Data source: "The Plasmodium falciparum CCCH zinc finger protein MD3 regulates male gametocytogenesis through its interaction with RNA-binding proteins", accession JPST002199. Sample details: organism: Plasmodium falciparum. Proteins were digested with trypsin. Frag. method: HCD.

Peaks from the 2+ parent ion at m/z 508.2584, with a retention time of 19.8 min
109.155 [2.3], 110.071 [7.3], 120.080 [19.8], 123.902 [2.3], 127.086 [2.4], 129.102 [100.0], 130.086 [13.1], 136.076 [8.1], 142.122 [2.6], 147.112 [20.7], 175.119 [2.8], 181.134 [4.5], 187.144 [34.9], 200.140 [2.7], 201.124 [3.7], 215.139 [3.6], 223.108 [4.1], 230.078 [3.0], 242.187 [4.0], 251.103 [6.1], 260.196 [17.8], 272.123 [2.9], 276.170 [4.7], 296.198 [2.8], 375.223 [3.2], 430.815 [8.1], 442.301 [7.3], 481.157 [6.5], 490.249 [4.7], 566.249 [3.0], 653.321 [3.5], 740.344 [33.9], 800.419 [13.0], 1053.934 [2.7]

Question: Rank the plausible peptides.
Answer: FKSYDDLK
Posterior probability: 0.99

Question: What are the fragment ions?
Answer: 147.112: y(1) | 260.196: y(2) | 375.223: y(3) | 490.249: y(4) | 740.344: y(6) | 276.170: b(2) | 129.102: y(1)-H2O | 130.086: y(1)-NH3 | 242.187: y(2)-H2O | 481.157: int. SYDD | 120.080: immonium F | 136.076: immonium Y

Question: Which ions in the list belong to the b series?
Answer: b2.